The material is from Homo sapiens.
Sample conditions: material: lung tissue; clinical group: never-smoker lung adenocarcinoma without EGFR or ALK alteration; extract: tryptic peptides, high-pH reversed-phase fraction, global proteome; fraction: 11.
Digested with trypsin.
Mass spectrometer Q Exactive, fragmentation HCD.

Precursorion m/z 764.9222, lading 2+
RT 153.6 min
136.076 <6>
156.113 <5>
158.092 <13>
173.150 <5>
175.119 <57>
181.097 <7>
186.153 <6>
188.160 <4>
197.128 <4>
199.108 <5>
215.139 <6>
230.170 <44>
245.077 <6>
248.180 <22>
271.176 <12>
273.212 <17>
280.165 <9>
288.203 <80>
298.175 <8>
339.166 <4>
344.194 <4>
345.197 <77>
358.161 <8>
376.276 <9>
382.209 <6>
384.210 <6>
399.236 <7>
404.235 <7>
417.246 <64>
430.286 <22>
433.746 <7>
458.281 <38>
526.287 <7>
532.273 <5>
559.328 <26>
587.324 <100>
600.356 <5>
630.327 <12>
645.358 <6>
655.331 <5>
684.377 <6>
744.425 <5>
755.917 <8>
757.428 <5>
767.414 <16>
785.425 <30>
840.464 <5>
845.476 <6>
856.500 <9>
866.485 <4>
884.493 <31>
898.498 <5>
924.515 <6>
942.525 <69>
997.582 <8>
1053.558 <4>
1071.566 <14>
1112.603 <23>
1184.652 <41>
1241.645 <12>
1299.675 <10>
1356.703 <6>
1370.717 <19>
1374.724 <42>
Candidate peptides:
- (+229.16)-DLEPTVIDEIR (prob. 99%)
Modified residues: a TMT 6/10/11-plex tag on the N-terminus; Molecular formula: C64[13C]4H114N15[15N]O23; Precursor error: -3.2 ppm; Intensity explained: 80%; Cleavages seen: 10 of 10; Protein match: Tubulin alpha-4A chain (TUBA4A, P68366); Position in protein: 69-79; Taxon: Homo sapiens; Cleavage: one end was not made by the enzyme; Stretches of unproven order: none
Assignments: 158.092 (y1-NH3) | 175.119 (y1) | 181.097 (int. PT-H2O) | 199.108 (int. PT) | 230.170 (cleaved tag) | 245.077 (int. DE) | 271.176 (y2-NH3) | 280.165 (int. PTV-H2O) | 288.203 (y2) | 298.175 (int. PTV) | 345.197 (b1) | 358.161 (int. IDE) | 399.236 (y3-H2O) | 417.246 (y3) | 430.286 (a2) | 458.281 (b2) | 526.287 (int. PTVID) | 532.273 (y4) | 559.328 (a3) | 587.324 (b3) | 645.358 (y5) | 655.331 (int. PTVIDE) | 684.377 (b4) | 744.425 (y6) | 755.917 (precursor-H2O^2) | 757.428 (a5) | 767.414 (b5-H2O) | 785.425 (b5) | 845.476 (y7) | 856.500 (a6) | 866.485 (b6-H2O) | 884.493 (b6) | 924.515 (y8-H2O) | 942.525 (y8) | 997.582 (b7) | 1053.558 (y9-H2O) | 1071.566 (y9) | 1112.603 (b8) | 1184.652 (y10) | 1241.645 (b9)